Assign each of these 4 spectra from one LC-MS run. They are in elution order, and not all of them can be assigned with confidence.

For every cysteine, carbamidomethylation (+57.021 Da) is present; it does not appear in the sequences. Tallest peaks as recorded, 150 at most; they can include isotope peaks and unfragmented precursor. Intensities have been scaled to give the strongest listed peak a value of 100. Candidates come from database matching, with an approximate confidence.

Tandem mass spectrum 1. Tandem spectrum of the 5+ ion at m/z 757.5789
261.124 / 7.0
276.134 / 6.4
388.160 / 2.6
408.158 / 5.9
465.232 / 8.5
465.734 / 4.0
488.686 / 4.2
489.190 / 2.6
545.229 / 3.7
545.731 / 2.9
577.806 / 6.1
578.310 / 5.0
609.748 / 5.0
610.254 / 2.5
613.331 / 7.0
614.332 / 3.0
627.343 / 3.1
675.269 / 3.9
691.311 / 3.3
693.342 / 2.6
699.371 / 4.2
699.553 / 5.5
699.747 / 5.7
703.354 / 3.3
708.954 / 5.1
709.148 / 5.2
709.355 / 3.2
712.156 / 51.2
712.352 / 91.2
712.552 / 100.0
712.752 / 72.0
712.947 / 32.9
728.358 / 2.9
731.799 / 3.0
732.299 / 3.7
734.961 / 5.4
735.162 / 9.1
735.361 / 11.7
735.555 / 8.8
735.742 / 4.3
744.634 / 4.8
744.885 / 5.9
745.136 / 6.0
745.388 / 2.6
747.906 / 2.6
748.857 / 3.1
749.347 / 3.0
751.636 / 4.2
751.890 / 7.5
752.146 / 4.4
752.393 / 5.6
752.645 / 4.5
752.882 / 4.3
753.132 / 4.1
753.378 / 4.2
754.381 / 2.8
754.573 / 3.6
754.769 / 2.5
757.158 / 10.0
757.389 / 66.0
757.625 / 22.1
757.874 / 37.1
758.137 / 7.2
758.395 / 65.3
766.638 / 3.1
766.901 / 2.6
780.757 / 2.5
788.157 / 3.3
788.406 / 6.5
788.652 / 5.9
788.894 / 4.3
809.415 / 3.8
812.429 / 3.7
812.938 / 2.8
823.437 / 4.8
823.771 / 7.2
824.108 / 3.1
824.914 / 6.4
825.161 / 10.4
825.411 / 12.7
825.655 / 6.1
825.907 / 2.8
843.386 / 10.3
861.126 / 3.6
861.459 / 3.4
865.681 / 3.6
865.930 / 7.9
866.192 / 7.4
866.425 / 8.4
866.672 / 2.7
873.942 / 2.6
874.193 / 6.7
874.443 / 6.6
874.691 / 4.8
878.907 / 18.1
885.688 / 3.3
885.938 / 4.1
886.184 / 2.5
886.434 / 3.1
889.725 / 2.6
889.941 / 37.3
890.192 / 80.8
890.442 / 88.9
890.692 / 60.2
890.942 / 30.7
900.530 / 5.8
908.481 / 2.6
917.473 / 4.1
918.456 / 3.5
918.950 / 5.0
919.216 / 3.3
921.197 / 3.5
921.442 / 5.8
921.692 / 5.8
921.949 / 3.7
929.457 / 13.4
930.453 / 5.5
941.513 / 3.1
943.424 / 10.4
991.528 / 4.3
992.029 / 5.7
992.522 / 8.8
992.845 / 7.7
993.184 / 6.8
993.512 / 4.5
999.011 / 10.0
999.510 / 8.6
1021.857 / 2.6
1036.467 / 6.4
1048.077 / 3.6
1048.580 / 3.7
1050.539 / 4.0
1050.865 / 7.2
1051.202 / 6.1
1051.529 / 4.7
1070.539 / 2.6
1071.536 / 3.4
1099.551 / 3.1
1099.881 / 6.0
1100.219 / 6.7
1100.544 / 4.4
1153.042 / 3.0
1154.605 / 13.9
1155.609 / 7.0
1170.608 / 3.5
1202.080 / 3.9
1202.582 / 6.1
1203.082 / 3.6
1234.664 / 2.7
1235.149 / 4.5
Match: INPYM[+15.9949]SSPCHIEMILTEKEQIVPKPEEEVAQK (prob. 45%) or INPYMSSPCHIEM[+15.9949]ILTEKEQIVPKPEEEVAQK (prob. 45%)
The site of the modification is ambiguous.
Protein match: Large ribosomal subunit protein uL22 (RPL17, P18621)
Fragment assignments for the leading candidate: 703.35 [y6]; 929.46 [y8]; 465.23 [y8^2]; 1154.61 [y10]; 577.81 [y10^2]; 627.34 [y11^2]; 747.91 [y13^2]; 812.43 [y14^2]; 991.53 [y17^2]; 1048.08 [y18^2]; 1234.66 [y21^2]; 823.44 [y21^3]; 861.13 [y22^3]; 992.52 [y25^3]; 1050.54 [y27^3]; 1099.55 [y28^3]; 712.16 [y30^5]; 734.96 [y31^5]; 943.42 [b16-H2O^2]; 465.73 [y8^2 M+1]; 578.31 [y10^2 M+1]; 712.35 [y30^5 M+1]; 712.55 [y30^5 M+2]; 712.75 [y30^5 M+3]; 735.16 [y31^5 M+1]; 735.36 [y31^5 M+2]; 735.56 [y31^5 M+3]; 812.94 [y14^2 M+1]; 823.77 [y21^3 M+1]; 824.11 [y21^3 M+2]; 861.46 [y22^3 M+1]; 930.45 [y8 M+1]; 992.03 [y17^2 M+1]; 1048.58 [y18^2 M+1]; 1050.87 [y27^3 M+1]; 1051.20 [y27^3 M+2]; 1051.53 [y27^3 M+3]; 1099.88 [y28^3 M+1]; 1100.22 [y28^3 M+2]; 1100.54 [y28^3 M+3]; 1155.61 [y10 M+1]

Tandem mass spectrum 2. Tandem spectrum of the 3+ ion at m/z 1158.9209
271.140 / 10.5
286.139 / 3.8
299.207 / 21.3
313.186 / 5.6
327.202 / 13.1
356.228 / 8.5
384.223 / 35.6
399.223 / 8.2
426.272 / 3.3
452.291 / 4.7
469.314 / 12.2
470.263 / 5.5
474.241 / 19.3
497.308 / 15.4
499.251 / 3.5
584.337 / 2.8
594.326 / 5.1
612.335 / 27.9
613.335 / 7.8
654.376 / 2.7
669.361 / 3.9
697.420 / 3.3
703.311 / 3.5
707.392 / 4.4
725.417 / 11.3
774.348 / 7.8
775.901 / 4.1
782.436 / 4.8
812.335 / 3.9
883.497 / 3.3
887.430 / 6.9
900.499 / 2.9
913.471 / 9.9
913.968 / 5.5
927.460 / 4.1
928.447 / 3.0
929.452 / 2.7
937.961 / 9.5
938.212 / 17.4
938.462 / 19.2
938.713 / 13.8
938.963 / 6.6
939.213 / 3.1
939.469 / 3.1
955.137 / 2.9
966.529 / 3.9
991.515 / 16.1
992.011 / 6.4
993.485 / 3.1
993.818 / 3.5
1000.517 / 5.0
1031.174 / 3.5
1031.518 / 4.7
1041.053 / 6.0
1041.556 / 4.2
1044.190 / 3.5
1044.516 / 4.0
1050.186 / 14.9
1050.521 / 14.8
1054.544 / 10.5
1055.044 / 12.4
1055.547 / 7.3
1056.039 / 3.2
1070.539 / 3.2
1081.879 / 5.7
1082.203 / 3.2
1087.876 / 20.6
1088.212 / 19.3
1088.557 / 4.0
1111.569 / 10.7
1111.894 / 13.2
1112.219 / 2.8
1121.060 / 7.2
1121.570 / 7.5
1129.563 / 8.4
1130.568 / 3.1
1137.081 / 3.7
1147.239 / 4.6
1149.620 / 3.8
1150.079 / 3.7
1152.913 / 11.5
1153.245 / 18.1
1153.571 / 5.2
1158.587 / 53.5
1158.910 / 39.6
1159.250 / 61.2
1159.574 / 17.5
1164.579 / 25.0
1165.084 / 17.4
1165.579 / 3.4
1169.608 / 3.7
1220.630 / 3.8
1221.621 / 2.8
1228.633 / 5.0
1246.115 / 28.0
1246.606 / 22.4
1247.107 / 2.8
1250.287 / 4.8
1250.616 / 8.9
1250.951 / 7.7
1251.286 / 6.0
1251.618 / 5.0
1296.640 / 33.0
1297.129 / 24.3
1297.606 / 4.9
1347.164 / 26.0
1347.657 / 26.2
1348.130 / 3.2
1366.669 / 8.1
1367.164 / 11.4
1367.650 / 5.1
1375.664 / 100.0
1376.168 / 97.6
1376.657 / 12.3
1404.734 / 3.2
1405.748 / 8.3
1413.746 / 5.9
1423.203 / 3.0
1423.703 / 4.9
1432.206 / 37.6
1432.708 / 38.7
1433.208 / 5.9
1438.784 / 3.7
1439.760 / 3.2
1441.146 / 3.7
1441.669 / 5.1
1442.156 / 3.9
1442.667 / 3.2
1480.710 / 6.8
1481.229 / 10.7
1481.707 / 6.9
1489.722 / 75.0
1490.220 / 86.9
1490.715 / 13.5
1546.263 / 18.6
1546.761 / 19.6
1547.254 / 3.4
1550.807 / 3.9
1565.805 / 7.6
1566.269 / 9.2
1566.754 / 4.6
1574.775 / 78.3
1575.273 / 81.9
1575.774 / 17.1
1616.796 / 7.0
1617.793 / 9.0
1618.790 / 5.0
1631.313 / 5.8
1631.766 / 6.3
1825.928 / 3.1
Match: AAAIGIDLGTTYSCVGVFQHGKVEIIANDQGNR (prob. 99%)
Modified residues: only the fixed ones
Molecular formula: C150H240N44O49S
Calculated monoisotopic mass: 3473.7362 Da
Protein match: Heat shock 70 kDa protein 1A (HSPA1A, P0DMV8)
Fragment assignments: 474.24 [y4]; 703.31 [y6]; 774.35 [y7]; 887.43 [y8]; 1000.52 [y9]; 1129.56 [y10]; 1228.63 [y11]; 1413.75 [y13]; 1550.81 [y14]; 775.90 [y14^2]; 1825.93 [y16]; 913.47 [y16^2]; 991.52 [y18^2]; 1041.05 [y19^2]; 1121.06 [y20^2]; 1164.58 [y21^2]; 1246.12 [y22^2]; 1296.64 [y23^2]; 1347.16 [y24^2]; 1375.66 [y25^2]; 1432.21 [y26^2]; 1489.72 [y27^2]; 1546.26 [y28^2]; 1574.78 [y29^2]; 1631.31 [y30^2]; 1087.88 [y30^3]; 327.20 [b4]; 384.22 [b5]; 497.31 [b6]; 612.34 [b7]; 725.42 [b8]; 782.44 [b9]; 883.50 [b10]; 1366.67 [y25-H2O^2]; 1423.20 [y26-H2O^2]; 1480.71 [y27-H2O^2]; 1566.27 [y29-NH3^2]; 594.33 [b7-H2O]; 966.53 [b11-H2O]; 299.21 [a4]; 356.23 [a5]; 469.31 [a6]; 584.34 [a7]; 697.42 [a8]; 1152.91 [precursor-H2O^3]; 286.14 [GID internal]; 313.19 [AAIG internal]; 399.22 [IGID internal]; 613.34 [b7 M+1]; 913.97 [y16^2 M+1]; 992.01 [y18^2 M+1]; 1041.56 [y19^2 M+1]; 1088.21 [y30^3 M+1]; 1121.57 [y20^2 M+1]; 1130.57 [y10 M+1]; 1153.25 [precursor-H2O^3 M+1]; 1153.57 [precursor-H2O^3 M+2]; 1165.08 [y21^2 M+1]; 1165.58 [y21^2 M+2]; 1246.61 [y22^2 M+1]; 1247.11 [y22^2 M+2]; 1347.66 [y24^2 M+1]; 1367.16 [y25-H2O^2 M+1]; 1376.17 [y25^2 M+1]; 1423.70 [y26-H2O^2 M+1]; 1432.71 [y26^2 M+1]; 1433.21 [y26^2 M+2]; 1490.22 [y27^2 M+1]; 1490.72 [y27^2 M+2]; 1546.76 [y28^2 M+1]; 1547.25 [y28^2 M+2]; 1575.27 [y29^2 M+1]; 1575.77 [y29^2 M+2]

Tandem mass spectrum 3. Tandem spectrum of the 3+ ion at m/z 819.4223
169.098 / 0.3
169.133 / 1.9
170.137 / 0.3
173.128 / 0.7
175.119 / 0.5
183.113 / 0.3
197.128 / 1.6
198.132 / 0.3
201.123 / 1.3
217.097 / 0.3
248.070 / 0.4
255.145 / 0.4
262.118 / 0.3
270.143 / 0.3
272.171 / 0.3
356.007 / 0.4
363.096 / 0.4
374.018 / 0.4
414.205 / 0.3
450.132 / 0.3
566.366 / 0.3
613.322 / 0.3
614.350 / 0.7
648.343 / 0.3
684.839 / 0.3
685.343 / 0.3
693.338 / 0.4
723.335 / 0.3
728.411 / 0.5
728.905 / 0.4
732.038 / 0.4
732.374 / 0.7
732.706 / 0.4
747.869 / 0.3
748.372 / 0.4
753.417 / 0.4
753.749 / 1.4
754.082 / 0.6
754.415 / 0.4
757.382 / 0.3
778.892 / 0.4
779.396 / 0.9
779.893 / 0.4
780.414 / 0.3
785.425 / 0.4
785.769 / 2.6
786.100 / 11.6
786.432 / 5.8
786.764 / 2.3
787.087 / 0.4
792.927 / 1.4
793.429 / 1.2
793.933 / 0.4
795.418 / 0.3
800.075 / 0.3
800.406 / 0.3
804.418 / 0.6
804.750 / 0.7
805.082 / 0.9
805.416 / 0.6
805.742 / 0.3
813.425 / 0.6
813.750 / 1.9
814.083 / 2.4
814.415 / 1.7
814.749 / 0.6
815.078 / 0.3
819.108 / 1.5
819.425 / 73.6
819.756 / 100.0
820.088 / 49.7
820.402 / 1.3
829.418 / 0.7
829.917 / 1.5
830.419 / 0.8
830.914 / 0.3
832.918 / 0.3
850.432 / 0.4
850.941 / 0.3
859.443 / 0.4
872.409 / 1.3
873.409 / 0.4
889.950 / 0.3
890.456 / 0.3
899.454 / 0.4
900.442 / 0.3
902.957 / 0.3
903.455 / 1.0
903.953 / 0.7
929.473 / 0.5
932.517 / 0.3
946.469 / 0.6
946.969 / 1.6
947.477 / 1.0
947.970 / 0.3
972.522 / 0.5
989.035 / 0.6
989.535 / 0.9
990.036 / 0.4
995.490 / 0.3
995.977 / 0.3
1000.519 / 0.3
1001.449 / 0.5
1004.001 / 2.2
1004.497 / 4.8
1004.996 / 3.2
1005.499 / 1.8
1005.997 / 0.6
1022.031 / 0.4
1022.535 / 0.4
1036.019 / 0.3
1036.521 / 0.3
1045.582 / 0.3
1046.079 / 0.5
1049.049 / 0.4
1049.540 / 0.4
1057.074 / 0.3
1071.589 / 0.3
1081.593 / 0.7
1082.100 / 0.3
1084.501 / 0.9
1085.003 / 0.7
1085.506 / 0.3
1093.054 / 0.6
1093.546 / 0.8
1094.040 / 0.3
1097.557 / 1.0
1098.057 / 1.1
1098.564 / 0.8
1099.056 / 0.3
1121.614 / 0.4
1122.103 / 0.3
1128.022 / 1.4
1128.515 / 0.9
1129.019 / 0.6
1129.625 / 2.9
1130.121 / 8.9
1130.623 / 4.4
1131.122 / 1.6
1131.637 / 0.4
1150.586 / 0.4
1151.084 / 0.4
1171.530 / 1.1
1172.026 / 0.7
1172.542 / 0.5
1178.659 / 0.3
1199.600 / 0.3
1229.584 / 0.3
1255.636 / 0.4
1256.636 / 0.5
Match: RAGELTEDEVERVITIMQNPR (prob. 99%)
Modified residues: none
Molecular formula: C102H174N32O36S
Calculated monoisotopic mass: 2455.2489 Da
Protein match: Small ribosomal subunit protein uS13 (RPS18, P62269)
Fragment assignments: 175.12 [y1]; 272.17 [y2]; 859.44 [y7]; 972.52 [y8]; 1071.59 [y9]; 614.35 [y10^2]; 728.41 [y12^2]; 792.93 [y13^2]; 850.43 [y14^2]; 1022.03 [y17^2]; 1150.59 [y20^2]; 414.21 [b4]; 757.38 [b7]; 872.41 [b8]; 1001.45 [b9]; 1229.58 [b11]; 693.34 [b12^2]; 1036.02 [b18^2]; 1093.05 [b19^2]; 255.15 [y2-NH3]; 813.43 [precursor-H2O^3]; 813.75 [precursor-NH3^3]; 819.43 [precursor^3]; 793.43 [y13^2 M+1]; 793.93 [y13^2 M+2]; 814.08 [precursor-NH3^3 M+1]; 814.42 [precursor-NH3^3 M+2]; 814.75 [precursor-NH3^3 M+3]; 819.76 [precursor^3 M+1]; 820.09 [precursor^3 M+2]; 850.94 [y14^2 M+1]; 873.41 [b8 M+1]; 1022.54 [y17^2 M+1]; 1036.52 [b18^2 M+1]; 1151.08 [y20^2 M+1]

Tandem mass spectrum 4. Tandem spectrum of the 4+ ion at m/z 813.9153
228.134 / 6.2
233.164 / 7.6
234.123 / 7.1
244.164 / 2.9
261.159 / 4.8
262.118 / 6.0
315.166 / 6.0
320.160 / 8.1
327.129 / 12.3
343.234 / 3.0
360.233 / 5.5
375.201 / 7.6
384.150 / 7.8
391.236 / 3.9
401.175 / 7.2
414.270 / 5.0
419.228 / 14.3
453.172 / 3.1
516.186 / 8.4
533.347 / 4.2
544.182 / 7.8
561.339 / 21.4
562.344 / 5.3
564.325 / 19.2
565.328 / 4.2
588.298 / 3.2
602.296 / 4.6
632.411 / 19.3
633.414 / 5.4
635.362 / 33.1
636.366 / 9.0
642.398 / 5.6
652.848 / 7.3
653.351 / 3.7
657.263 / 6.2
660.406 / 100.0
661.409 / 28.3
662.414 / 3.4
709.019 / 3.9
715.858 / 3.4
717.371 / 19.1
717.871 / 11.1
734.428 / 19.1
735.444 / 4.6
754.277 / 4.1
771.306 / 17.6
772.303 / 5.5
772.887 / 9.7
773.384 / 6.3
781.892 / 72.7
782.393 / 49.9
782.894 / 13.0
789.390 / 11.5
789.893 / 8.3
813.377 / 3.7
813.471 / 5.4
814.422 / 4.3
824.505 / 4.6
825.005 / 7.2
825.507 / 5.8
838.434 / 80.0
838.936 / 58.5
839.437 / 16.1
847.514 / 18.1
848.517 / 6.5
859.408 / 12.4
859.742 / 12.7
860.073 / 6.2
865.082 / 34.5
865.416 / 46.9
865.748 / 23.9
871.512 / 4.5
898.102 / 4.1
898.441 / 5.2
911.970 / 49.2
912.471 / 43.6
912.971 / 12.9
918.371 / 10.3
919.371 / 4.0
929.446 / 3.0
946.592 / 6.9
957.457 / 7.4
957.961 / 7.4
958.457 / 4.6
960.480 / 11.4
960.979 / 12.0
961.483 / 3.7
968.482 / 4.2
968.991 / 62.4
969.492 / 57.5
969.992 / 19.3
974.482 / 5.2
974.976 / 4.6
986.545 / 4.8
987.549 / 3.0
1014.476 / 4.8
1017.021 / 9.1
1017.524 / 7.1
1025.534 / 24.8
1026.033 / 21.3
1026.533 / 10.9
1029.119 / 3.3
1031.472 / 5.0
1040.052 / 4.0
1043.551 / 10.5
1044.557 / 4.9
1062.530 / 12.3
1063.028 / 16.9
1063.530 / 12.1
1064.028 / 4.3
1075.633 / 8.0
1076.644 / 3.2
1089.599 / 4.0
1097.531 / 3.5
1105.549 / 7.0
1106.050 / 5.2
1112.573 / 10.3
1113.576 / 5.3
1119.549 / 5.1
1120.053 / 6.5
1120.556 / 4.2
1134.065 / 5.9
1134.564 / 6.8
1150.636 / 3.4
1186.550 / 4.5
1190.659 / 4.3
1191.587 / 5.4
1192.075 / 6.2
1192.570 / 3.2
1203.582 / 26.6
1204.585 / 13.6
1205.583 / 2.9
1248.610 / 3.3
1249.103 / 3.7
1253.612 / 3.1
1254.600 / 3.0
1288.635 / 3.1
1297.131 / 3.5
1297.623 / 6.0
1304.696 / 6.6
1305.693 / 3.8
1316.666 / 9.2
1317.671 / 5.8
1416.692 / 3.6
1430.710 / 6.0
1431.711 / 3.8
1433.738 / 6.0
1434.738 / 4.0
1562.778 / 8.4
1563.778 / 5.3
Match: KITAFVPNDGCLNFIEENDEVLVAGFGRK (prob. 99%)
Modified residues: only the fixed ones
Molecular formula: C145H226N38O45S
Calculated monoisotopic mass: 3251.6285 Da
Protein match: Small ribosomal subunit protein uS12 (RPS23, P62266)
Fragment assignments: 360.23 [y3]; 564.33 [y5]; 635.36 [y6]; 734.43 [y7]; 847.51 [y8]; 946.59 [y9]; 1075.63 [y10]; 1190.66 [y11]; 1304.70 [y12]; 652.85 [y12^2]; 1433.74 [y13]; 717.37 [y13^2]; 1562.78 [y14]; 781.89 [y14^2]; 838.43 [y15^2]; 911.97 [y16^2]; 968.99 [y17^2]; 1025.53 [y18^2]; 1105.55 [y19^2]; 1134.07 [y20^2]; 1191.59 [y21^2]; 1248.61 [y22^2]; 1297.13 [y23^2]; 865.08 [y23^3]; 898.10 [y24^3]; 343.23 [b3]; 414.27 [b4]; 561.34 [b5]; 660.41 [b6]; 871.51 [b8]; 1043.55 [b10]; 1203.58 [b11]; 602.30 [b11^2]; 1316.67 [b12]; 1430.71 [b13]; 715.86 [b13^2]; 789.39 [b14^2]; 772.89 [y14-H2O^2]; 960.48 [y17-NH3^2]; 1017.02 [y18-NH3^2]; 642.40 [b6-H2O]; 1186.55 [b11-NH3]; 533.35 [a5]; 632.41 [a6]; 228.13 [LN internal]; 233.16 [FI-CO internal]; 234.12 [NF-CO internal]; 261.16 [FI internal]; 262.12 [NF internal]; 320.16 [TAF internal]; 327.13 [PND internal]; 375.20 [LNF internal]; 384.15 [PNDG internal]; 419.23 [TAFV internal]; 544.18 [PNDGC internal]; 657.26 [PNDGCL internal]; 562.34 [b5 M+1]; 565.33 [y5 M+1]; 633.41 [a6 M+1]; 636.37 [y6 M+1]; 653.35 [y12^2 M+1]; 661.41 [b6 M+1]; 662.41 [b6 M+2]; 717.87 [y13^2 M+1]; 773.38 [y14-H2O^2 M+1]; 782.39 [y14^2 M+1]; 782.89 [y14^2 M+2]; 789.89 [b14^2 M+1]; 838.94 [y15^2 M+1]; 839.44 [y15^2 M+2]; 848.52 [y8 M+1]; 865.42 [y23^3 M+1]; 865.75 [y23^3 M+2]; 898.44 [y24^3 M+1]; 912.47 [y16^2 M+1]; 912.97 [y16^2 M+2]; 960.98 [y17-NH3^2 M+1]; 961.48 [y17-NH3^2 M+2]; 969.49 [y17^2 M+1]; 969.99 [y17^2 M+2]; 1017.52 [y18-NH3^2 M+1]; 1026.03 [y18^2 M+1]; 1026.53 [y18^2 M+2]; 1044.56 [b10 M+1]; 1076.64 [y10 M+1]; 1106.05 [y19^2 M+1]; 1134.56 [y20^2 M+1]; 1204.59 [b11 M+1]; 1205.58 [b11 M+2]; 1249.10 [y22^2 M+1]; 1297.62 [y23^2 M+1]; 1305.69 [y12 M+1]; 1317.67 [b12 M+1]; 1431.71 [b13 M+1]; 1434.74 [y13 M+1]; 1563.78 [y14 M+1]

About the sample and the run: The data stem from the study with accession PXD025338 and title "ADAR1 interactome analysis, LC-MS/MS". The origin of the sample is Homo sapiens. The sample: strain: HEK-293T; material: cells. Peptides were produced with trypsin as the protease. Fragmentation by HCD; spectra measured on Q Exactive.